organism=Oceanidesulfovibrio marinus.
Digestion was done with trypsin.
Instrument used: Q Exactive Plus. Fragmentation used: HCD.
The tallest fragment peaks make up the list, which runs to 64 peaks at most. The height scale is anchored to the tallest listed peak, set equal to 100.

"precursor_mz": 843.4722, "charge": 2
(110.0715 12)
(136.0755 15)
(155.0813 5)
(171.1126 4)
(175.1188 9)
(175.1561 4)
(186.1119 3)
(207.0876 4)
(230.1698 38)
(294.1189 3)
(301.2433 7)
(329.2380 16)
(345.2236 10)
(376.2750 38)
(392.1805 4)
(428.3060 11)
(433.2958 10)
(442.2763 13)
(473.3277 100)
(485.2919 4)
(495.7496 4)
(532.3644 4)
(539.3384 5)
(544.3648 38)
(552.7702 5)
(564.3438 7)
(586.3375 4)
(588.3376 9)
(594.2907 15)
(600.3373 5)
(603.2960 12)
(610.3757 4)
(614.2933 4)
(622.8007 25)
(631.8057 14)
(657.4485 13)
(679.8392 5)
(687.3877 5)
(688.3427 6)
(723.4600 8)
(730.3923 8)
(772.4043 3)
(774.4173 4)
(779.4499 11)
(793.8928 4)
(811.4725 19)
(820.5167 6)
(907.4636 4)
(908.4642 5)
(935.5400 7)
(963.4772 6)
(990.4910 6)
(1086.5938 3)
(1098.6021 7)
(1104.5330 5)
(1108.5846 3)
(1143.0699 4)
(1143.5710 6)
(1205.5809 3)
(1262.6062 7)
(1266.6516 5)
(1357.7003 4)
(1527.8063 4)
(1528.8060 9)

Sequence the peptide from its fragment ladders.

In neutral form, the 2+ precursor at m/z 843.4722 has a mass of 1684.930 Da.

With water plus a proton (19.018) as the starting point, the y ladder from the C-terminus reads:
y1 376.2750: +357.2572 = K(+229.16)
y2 539.3384: +163.0634 = Y
y3 610.3757: +71.0373 = A
y4 723.4600: +113.0843 = L/I
y? 1098.6021: +375.1421 = an unassigned stretch
y? 1357.7003: +259.0982 = maybe C(+57.02) + V, or M + Q; order not shown
What remains between the final y ion and the whole peptide (MH+)? 328.24 = V with the terminal +229.16

Starting from a proton (1.007), the b series reads from the N-terminus:
b1 329.2380: +328.2307 = V with the terminal +229.16
b2 428.3060: +99.0680 = V
b3 588.3376: +160.0316 = C(+57.02)
b? 963.4772: +375.1396 = an unassigned stretch

That gives (tmt)-VVC(cam)(375.1396 Da)LAYK(tmt); these steps do not settle the rest. Read L as L or I.

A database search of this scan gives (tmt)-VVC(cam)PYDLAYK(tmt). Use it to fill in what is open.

The gap of 375.1396 is PYD, calculated 375.143.
Whole peptide: calculated 1684.926 Da, measured 1684.930.

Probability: 0.99
Matched peaks: {"y1 +K(tmt)": 376.2750, "y2 +Y": 539.3384, "y3 +A": 610.3757, "y4 +L": 723.4600, "y7 +PYD": 1098.6021, "y9 +VC(cam)": 1357.7003, "b1 +(tmt)-V": 329.2380, "b2 +V": 428.3060, "b3 +C(cam)": 588.3376, "b6 +PYD": 963.4772, "a1": 301.2433, "immonium Y": 136.0755, "cleaved tag": 230.1698}